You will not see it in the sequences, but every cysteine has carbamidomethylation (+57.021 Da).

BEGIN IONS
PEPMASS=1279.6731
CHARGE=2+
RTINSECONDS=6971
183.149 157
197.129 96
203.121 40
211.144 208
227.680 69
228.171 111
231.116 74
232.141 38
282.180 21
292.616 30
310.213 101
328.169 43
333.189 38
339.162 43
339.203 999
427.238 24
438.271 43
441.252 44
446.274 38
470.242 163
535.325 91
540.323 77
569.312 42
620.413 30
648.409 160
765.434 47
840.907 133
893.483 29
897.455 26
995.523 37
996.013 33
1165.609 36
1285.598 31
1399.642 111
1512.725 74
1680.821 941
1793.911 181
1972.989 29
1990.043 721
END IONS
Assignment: MVPLQPVLPALNCTMQATFLTGR - 99%
Modifications: only the fixed ones
Molecular formula: C113H188N30O31S3
Intensity explained: 88%
Bond coverage: 14 of 22
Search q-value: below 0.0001
Protein's organism: Myxococcus xanthus
Precursor neutral mass: 2557.332 Da
Residues the ladder does not order: M1-V2, P6-V7, P9-A10, C13-M15, A17-F19, G22-R23
Interpreted peaks:
183.149,int. PL-CO
197.129,int. VP
203.121,a2
211.144,int. PL
231.116,b2
232.141,y2
282.180,int. LPA
310.213,int. VPL
328.169,b3
333.189,y3
339.203,int. PLQ
438.271,int. VPLQ
441.252,b4
446.274,y4
535.325,int. PLQPV
569.312,b5
648.409,int. PLQPVL
765.434,b7
840.907,y15(2+)
893.483,y8
897.455,y16(2+)
995.523,y18(2+)
1285.598,y11
1399.642,y12
1512.725,y13
1680.821,y15
1793.911,b16
1972.989,y18-NH3
1990.043,y18

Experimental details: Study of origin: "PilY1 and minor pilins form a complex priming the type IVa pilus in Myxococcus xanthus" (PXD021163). The sample analysed here came from Myxococcus xanthus DK 1622. The sample: strain: DK1622 derivative. Proteins were proteolysed with trypsin. The measurements were made on Q Exactive.